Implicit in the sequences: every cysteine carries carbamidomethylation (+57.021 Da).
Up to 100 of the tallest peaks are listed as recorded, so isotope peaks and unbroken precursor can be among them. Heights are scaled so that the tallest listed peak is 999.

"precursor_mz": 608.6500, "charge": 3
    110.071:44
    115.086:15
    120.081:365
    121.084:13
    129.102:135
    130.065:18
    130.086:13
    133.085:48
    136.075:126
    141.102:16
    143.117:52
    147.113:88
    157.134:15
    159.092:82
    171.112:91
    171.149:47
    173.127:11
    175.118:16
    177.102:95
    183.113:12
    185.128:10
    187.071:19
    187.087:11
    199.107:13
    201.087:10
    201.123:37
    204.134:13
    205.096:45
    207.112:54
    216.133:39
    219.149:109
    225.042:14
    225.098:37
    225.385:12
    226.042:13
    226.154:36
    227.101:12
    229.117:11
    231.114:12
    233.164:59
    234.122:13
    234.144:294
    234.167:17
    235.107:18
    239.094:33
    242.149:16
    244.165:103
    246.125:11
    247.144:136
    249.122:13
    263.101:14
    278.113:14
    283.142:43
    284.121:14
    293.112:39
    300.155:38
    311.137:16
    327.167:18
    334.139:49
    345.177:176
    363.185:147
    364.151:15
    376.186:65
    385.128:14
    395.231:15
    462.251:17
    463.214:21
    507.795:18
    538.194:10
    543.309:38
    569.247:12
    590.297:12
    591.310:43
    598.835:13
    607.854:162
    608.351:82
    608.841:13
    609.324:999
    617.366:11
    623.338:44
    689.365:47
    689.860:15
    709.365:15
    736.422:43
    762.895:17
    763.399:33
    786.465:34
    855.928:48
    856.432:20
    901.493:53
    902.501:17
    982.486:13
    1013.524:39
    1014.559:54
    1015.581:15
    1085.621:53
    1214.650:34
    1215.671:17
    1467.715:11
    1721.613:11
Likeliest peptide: LGEFYEALDCLRIPK [99%]
Molecular formula: C83H130N20O24S
Monoisotopic mass: 1822.9288 Da
Precursor mass error: -0.3 ppm
Explained intensity: 29%
Bonds covered: 11 of 14
Protein's organism: Homo sapiens
Annotated peaks: [(120.081, "F immonium"), (121.084, "F immonium isotope"), (129.102, "y1-H2O"), (130.086, "y1-NH3"), (136.075, "Y immonium"), (143.117, "a2"), (147.113, "y1"), (171.112, "b2"), (226.154, "y2-H2O"), (244.165, "y2"), (300.155, "b3"), (334.139, "int(GEF)"), (364.151, "int(YEA)"), (507.795, "y8++"), (543.309, "y9++"), (689.365, "y11++"), (689.860, "y11++ isotope"), (762.895, "y12++"), (786.465, "y6"), (855.928, "y14++"), (856.432, "y14++ isotope"), (901.493, "y7"), (902.501, "y7 isotope"), (1085.621, "y9"), (1214.650, "y10")]

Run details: The biological material was derived from Homo sapiens. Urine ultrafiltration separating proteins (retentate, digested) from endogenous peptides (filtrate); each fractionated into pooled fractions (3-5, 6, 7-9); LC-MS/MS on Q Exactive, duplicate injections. Precursors were fragmented using HCD.